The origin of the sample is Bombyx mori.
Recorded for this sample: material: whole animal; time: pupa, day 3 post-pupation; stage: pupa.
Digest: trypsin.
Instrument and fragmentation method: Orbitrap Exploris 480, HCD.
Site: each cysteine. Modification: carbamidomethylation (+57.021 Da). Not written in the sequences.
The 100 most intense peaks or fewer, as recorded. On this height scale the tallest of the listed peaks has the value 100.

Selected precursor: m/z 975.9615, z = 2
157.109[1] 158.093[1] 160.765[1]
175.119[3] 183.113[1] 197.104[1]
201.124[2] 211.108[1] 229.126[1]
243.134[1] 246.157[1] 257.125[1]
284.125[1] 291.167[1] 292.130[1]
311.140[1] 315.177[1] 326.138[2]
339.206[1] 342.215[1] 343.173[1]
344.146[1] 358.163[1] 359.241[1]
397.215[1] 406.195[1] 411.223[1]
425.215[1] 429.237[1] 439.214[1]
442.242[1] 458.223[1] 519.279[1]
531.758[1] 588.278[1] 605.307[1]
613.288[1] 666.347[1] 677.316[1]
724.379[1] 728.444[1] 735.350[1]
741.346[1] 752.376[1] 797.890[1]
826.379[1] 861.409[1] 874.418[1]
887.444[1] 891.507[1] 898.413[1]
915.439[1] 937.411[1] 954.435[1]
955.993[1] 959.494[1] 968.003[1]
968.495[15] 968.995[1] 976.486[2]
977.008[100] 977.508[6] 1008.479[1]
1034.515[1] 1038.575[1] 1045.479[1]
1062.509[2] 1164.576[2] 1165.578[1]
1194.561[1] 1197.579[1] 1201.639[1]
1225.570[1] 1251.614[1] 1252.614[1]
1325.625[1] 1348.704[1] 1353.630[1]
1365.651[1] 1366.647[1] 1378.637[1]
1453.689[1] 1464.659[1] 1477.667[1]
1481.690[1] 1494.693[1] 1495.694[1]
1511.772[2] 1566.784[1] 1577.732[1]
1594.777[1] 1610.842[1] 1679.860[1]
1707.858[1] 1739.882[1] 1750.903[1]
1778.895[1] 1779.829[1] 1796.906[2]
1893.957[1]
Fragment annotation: 201.12: a2 | 211.11: b2-H2O | 291.17: y3 | 326.14: b3-H2O | 344.15: b3 | 406.20: y4 | 519.28: y5 | 666.35: y6 | 826.38: y7 | 937.41: y8-NH3 | 954.44: y8 | 1164.58: y10 | 1165.58: y10 13C | 1251.61: y11 | 1252.61: y11 13C | 1365.65: y12 | 1366.65: y12 13C | 1477.67: y13-NH3 | 1494.69: y13 | 1495.69: y13 13C
Possible peptides:
  EVDIENSPLQCFLDGSK | confident
Modifications: only the fixed ones | Calculated mass: 1949.9041 Da | Error: +2.2 ppm | Cleavages seen: 11 of 16 | Source protein: Cysteine proteinase (A0A8R2C5E0) | Position in protein: 1405-1421 | Measured neutral mass: 1949.908 Da | Order not fixed by the main ion series: E1-D3, P8-L9, G15-K17